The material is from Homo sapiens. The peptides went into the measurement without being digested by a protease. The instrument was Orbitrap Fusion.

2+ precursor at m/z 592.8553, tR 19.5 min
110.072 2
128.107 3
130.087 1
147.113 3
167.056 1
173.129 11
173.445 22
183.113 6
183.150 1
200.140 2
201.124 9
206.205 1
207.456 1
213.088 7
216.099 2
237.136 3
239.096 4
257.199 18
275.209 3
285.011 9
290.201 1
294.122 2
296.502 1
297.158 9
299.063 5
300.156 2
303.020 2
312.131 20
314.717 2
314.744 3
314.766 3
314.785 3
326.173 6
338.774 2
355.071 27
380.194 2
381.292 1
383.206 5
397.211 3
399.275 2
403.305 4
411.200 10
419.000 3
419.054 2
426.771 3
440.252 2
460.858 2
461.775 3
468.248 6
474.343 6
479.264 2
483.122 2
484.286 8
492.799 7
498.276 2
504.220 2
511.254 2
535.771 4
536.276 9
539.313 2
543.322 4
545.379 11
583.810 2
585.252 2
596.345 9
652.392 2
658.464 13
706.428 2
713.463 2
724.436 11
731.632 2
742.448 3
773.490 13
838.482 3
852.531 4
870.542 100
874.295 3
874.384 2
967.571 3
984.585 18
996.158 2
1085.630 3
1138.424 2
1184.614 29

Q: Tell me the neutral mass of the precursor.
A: Neutral mass = 2 × (m/z − 1.00728) = 1183.696 Da.

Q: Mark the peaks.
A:
mz,ion
870.54,y8
257.20,y2-18
984.59,y9
773.49,y7
658.46,y6
173.13,a2
545.38,y5
297.16,b3-18
596.35,int. PDIAAK
201.12,b2
484.29,y9-17(2+)
213.09,int. PD
492.80,y9(2+)
183.11,b2-18
468.25,int. PDIAA
474.34,y4
326.17,int. PDI
403.31,y3
543.32,y10(2+)
852.53,y8-18
426.77,y8-18(2+)
147.11,y1
275.21,y2
1085.63,y10
397.21,int. PDIA
216.10,int. TN
200.14,int. AK
300.16,int. DIA
399.28,int. AAKK
130.09,y1-17

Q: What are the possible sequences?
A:
- VTNPDIAAKKK (prob. 0.99)

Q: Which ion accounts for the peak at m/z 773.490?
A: The identity of the m/z 773.490 peak is y7: the last 7 residues (DIAAKKK), charge 1+.

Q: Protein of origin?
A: Small subunit processome component 20 homolog (UTP20, O75691), residues 2736 to 2746.

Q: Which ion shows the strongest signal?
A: That peak, m/z 870.542, is y8: the last 8 residues (PDIAAKKK), charge 1+.